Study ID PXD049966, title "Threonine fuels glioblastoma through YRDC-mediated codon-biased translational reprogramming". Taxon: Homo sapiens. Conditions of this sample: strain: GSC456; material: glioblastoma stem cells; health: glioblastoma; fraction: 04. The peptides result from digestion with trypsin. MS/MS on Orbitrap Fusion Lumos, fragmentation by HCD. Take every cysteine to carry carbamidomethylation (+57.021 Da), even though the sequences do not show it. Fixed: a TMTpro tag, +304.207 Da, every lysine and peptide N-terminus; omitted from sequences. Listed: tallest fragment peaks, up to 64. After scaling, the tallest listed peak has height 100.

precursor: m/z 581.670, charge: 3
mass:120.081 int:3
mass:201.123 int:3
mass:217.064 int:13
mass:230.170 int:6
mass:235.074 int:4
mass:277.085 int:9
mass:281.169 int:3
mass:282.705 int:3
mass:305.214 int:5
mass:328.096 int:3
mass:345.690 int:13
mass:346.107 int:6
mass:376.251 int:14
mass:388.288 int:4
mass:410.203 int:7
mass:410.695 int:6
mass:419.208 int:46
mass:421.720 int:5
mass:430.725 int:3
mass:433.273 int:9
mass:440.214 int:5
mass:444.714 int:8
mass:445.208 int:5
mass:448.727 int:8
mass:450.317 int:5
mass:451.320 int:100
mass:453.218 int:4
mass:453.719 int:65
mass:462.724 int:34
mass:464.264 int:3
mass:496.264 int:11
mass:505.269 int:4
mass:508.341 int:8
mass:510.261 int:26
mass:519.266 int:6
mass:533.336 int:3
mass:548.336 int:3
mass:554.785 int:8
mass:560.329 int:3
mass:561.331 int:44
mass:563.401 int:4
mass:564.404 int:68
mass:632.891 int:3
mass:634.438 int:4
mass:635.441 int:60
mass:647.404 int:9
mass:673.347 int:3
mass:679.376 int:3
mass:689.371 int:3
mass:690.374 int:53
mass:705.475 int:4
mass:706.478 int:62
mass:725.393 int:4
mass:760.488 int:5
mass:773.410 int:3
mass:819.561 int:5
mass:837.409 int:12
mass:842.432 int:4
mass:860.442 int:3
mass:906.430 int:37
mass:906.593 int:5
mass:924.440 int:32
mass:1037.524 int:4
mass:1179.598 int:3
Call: AGQEM[Oxidation]SLAALK
ID confidence: secure
PTMs: oxidation on M5 | Monoisotopic mass: 1741.9894 Da | Matched intensity: 61% | Bonds covered: 10 of 10 | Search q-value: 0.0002 | Observed mass: 1741.988 Da | Order taken from the database: none
Assigned peaks:
| m/z | ion |
|---|---|
| 201.123 | SL internal |
| 217.064 | M[Oxidation]S-H2O internal |
| 235.074 | M[Oxidation]S internal |
| 277.085 | EM[Oxidation] internal |
| 282.705 | y2 2+ |
| 305.214 | tag ion |
| 376.251 | b1 |
| 433.273 | b2 |
| 451.320 | y1 |
| 533.336 | a3 |
| 561.331 | b3 |
| 564.404 | y2 |
| 635.441 | y3 |
| 673.347 | b4-NH3 |
| 690.374 | b4 |
| 706.478 | y4 |
| 773.410 | b5-CH4SO |
| 819.561 | y5 |
| 837.409 | b5 |
| 860.442 | b6-CH4SO |
| 906.430 | b6-H2O |
| 906.593 | y6 |
| 924.440 | b6 |
| 1037.524 | b7 |
| 1179.598 | b9 |